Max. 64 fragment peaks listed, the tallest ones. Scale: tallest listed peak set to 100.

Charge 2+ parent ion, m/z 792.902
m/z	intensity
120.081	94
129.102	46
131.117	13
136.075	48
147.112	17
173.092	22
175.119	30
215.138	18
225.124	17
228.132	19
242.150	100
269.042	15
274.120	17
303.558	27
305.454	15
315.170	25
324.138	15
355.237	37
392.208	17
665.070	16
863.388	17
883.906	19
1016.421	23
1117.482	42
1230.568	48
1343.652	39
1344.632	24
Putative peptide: LQIITDFDM(diox)TLSR (35%); none of these (65%)
Precursor neutral mass: 1583.789 Da
What each peak is: 175.12 (y1 +R) | 1117.48 (y9) | 1230.57 (y10 +I) | 1343.65 (y11 +I) | 242.15 (b2 +LQ) | 355.24 (b3 +I) | 225.12 (b2-NH3) | 215.14 (internal IT) | 120.08 (F immonium)

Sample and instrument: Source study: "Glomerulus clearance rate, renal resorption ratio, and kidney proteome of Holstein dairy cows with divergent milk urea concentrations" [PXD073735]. The sample was taken from Bos taurus. Sample conditions: strain: German Holstein; material: kidney cortex and medulla; medium: total mixed ration, 15% crude protein. Digest: trypsin. The measurements were made on Q Exactive HF.